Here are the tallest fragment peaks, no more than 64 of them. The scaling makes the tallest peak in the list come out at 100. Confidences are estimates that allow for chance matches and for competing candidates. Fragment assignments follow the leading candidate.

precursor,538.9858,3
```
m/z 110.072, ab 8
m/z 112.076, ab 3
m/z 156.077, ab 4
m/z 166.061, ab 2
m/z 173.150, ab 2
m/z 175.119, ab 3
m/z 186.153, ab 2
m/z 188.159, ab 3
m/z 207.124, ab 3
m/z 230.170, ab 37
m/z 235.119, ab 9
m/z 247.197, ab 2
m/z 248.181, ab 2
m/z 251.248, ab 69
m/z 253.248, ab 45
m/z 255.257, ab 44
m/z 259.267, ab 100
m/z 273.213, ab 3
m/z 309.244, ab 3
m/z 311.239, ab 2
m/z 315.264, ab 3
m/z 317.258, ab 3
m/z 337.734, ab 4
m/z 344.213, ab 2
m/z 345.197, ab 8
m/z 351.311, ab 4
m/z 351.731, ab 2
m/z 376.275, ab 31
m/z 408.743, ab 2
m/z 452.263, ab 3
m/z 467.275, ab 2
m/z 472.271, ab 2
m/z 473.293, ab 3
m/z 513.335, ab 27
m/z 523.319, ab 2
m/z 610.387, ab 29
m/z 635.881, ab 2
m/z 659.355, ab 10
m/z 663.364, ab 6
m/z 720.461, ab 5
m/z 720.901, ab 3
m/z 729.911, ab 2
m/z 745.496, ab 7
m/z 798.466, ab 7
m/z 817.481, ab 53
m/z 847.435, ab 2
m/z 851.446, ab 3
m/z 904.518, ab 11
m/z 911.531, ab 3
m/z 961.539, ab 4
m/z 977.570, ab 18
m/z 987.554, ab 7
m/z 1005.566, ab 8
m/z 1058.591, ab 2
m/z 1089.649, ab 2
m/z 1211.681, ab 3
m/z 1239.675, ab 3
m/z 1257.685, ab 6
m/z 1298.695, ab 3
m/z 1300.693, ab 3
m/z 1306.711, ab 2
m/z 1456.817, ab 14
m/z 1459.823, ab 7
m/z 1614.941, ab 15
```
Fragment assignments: {"y1 +K(tmt)": 376.275, "y2 +H": 513.335, "y3 +P": 610.387, "y5 +ST": 798.466, "y7^2+ +K(tmt)D": 635.881, "b1 +(tmt)-D": 345.197, "b2^2+ +K(tmt)": 351.731, "b3 +D": 817.481, "b4 +S": 904.518, "b5 +T": 1005.566, "b7 +PH": 1239.675, "b5-H2O": 987.554, "a5": 977.570, "a7": 1211.681, "prec": 1614.941, "imm(H)": 110.072, "whole tag": 230.170}
Interpretation: (tmt)-DK(tmt)DSTPHK(tmt) (0.99)
Calculated mass: 1613.9346 Da
Intensity explained: 39%
Bonds covered: 7 of 7
From protein: Uncharacterized protein (KIW84_040763, A0A9D5AKI1)
Position in protein: 83-90
Measured neutral mass: 1613.936 Da
Order not fixed by the main ion series: none

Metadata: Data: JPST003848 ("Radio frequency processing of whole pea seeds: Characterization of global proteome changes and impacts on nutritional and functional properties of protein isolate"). The sample was prepared from Lathyrus oleraceus subsp. oleraceus. Sample details: material: seed protein isolate. enzyme=trypsin. The peptides were measured on Q Exactive.